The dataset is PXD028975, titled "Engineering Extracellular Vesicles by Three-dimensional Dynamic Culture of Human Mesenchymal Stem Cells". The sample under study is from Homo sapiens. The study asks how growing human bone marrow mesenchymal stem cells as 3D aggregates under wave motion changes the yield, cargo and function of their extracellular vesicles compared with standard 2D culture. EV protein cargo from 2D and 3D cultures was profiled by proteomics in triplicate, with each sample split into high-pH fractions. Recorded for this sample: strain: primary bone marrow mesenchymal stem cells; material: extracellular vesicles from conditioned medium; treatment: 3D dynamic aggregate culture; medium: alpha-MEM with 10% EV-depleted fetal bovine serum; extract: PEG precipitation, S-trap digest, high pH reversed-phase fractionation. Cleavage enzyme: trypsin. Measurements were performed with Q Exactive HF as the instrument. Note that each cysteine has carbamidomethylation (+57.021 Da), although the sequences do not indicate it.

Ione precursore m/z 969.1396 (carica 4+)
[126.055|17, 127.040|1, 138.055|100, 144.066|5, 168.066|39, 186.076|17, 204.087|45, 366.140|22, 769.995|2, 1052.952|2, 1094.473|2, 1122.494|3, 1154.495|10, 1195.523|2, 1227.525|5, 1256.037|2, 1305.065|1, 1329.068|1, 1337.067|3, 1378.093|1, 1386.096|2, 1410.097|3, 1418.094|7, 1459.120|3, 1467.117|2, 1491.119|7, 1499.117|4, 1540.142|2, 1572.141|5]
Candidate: not identified
Measured neutral mass: 3872.529 Da